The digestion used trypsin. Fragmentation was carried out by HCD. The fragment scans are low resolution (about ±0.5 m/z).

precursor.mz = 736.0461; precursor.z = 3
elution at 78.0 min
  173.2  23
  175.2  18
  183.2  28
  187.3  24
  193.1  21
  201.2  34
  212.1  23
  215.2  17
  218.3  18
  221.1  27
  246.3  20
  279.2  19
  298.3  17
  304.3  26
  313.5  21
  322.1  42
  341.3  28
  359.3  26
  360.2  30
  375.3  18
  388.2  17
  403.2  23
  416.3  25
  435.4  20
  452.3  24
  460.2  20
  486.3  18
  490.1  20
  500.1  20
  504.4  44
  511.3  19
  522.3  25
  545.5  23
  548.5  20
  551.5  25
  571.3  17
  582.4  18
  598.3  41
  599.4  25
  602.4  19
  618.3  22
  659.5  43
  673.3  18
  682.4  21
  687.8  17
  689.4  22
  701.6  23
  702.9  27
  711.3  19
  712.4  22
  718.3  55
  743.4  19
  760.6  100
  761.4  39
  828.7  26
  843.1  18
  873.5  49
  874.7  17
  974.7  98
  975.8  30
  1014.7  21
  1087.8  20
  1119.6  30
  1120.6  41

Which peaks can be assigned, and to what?
193.1: a2 | 221.1: b2 | 246.3: y2 | 304.3: b3-H2O | 322.1: b3 | 341.3: y3-H2O | 359.3: y3 | 403.2: b4-H2O | 416.3: y4 | 504.4: b5-H2O | 522.3: b5 | 545.5: y5 | 551.5: b11-H2O(2+) | 659.5: y6 | 673.3: y12(2+) | 743.4: y7-NH3 | 760.6: y7 | 761.4: y7 isotope | 843.1: y16(2+) | 873.5: y8 | 874.7: y8 isotope | 974.7: y9 | 975.8: y9 isotope | 1087.8: y10 | 1119.6: b11

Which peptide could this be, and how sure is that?
YGTVTPAGDQELTLTNEGIVK
Est. probability: 0.99
Alternatives: none

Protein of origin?
Hexagonally packed intermediate-layer surface protein (hpi, P56867), residues 227 to 247.